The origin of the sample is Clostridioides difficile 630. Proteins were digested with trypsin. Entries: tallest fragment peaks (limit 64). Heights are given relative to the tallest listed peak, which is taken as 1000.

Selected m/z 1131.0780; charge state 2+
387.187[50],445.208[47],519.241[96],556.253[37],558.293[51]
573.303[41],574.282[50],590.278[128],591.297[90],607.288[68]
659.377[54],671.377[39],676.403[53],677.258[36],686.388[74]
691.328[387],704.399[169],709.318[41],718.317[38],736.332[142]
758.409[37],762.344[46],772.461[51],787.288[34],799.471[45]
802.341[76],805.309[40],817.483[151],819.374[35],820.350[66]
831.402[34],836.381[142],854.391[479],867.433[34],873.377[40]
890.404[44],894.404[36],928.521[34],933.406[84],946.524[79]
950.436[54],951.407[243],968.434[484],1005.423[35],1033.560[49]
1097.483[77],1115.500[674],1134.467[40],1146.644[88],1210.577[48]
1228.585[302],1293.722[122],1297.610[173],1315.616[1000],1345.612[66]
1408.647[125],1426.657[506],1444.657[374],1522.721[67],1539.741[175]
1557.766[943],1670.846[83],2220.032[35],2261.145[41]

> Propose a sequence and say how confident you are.
- KEGLYIIESLFNYTADQEK - 99%

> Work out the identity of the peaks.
[(387.187, "y3-NH3"), (519.241, "y4"), (573.303, "b5-H2O"), (574.282, "b5-NH3"), (590.278, "y5"), (676.403, "a6"), (686.388, "b6-H2O"), (691.328, "y6"), (704.399, "b6"), (799.471, "b7-H2O"), (817.483, "b7"), (836.381, "y7-H2O"), (854.391, "y7"), (928.521, "b8-H2O"), (946.524, "b8"), (951.407, "y8-NH3"), (968.434, "y8"), (1033.560, "b9"), (1097.483, "y9-H2O"), (1115.500, "y9"), (1146.644, "b10"), (1210.577, "y10-H2O"), (1228.585, "y10"), (1293.722, "b11"), (1297.610, "y11-H2O"), (1315.616, "y11"), (1426.657, "y12-H2O"), (1444.657, "y12"), (1539.741, "y13-H2O"), (1670.846, "y14"), (2261.145, "parent")]

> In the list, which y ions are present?
y4, y5, y6, y7, y8, y9, y10, y11, y12 and y14.

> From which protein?
Rubrerythrin (rbr1, Q183T4), residues 35 to 53.